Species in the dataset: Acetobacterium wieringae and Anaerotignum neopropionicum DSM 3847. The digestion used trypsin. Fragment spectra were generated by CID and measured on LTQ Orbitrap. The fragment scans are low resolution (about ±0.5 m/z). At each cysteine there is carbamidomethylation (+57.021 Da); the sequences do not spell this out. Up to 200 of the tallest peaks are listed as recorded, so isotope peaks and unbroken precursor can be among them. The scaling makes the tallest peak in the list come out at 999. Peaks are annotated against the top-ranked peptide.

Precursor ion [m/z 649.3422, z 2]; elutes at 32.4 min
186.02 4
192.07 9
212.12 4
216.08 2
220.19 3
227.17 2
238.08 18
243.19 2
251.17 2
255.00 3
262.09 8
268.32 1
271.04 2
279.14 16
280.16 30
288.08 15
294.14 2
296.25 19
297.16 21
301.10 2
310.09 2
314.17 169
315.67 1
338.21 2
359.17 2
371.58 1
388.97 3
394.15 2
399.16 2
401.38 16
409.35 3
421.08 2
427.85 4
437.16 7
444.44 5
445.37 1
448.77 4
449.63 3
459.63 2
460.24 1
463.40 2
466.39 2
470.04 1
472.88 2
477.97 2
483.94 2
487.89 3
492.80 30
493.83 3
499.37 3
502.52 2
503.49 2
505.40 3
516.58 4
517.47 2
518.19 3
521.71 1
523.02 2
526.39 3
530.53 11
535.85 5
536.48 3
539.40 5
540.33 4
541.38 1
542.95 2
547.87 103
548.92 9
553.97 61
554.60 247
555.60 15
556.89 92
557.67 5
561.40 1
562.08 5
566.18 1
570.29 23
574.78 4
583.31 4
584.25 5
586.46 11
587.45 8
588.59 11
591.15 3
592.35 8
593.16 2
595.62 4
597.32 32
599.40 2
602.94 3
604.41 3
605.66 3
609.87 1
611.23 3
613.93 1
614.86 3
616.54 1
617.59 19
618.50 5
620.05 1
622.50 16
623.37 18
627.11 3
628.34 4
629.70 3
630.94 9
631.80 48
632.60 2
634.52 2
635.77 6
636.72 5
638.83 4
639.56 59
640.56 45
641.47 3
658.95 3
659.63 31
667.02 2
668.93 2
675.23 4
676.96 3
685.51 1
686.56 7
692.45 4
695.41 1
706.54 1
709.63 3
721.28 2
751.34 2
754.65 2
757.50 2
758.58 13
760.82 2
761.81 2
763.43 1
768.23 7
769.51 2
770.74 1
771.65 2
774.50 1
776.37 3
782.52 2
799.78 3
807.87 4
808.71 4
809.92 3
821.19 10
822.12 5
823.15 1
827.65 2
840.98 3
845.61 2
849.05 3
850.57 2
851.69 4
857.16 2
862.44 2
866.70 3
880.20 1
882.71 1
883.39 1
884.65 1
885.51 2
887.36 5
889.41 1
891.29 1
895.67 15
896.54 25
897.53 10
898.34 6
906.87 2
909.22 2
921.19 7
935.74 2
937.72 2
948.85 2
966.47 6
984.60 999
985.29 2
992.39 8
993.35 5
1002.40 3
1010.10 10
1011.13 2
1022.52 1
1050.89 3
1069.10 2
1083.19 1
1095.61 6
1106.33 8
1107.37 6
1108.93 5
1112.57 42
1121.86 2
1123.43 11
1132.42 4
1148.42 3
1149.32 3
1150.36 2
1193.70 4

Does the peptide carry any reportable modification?
No.

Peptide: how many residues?
It contains 11 residues.

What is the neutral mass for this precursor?
1296.670 Da, where the mass equals 2 times (m/z − 1.00728).

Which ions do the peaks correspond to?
{"659.63": "y5", "984.60": "y8", "492.80": "y8++", "1112.57": "y9", "556.89": "y9++", "314.17": "b3", "639.56": "b6", "547.87": "y9-H2O++", "297.16": "b3-NH3"}

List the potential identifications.
NAQPEVEELLR
Estimated confidence: secure